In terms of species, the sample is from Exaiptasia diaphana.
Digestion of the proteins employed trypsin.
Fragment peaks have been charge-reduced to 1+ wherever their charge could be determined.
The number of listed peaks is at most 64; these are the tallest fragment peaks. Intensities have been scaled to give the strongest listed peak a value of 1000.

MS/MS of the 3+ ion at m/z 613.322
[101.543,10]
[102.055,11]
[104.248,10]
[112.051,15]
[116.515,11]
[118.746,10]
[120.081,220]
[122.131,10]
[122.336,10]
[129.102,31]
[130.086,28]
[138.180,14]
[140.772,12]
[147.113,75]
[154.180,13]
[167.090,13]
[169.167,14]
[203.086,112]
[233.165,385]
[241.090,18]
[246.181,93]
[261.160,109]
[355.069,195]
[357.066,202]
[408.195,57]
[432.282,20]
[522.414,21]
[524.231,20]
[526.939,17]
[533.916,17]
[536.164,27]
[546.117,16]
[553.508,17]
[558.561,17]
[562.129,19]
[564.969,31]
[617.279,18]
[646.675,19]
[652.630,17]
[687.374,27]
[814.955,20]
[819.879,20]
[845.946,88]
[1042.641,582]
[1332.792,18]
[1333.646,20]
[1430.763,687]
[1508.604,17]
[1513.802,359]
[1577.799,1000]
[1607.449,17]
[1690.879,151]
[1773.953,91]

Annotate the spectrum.
E immonium 102.055, F immonium 120.081, y1-H2O 129.102, y1-NH3 130.086, y1 147.113, a2 233.165, y2 246.181, b2 261.160, b3 408.195, y4 432.282, y12^2 687.374, y15^2 845.946, y9 1042.641, y13 1430.763, y14-CH4SO 1513.802, y14 1577.799, y15 1690.879

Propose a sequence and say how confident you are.
FLM[Oxidation]GSEDPFRPISVVK (prob. 0.99)

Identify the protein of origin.
Gelsolin-like domain-containing protein (A0A913XQD5), residues 365 to 380; the same sequence is also encoded elsewhere (other genes: 1).

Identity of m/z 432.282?
m/z 432.282 represents y4, namely the last 4 residues (SVVK), charge 1+.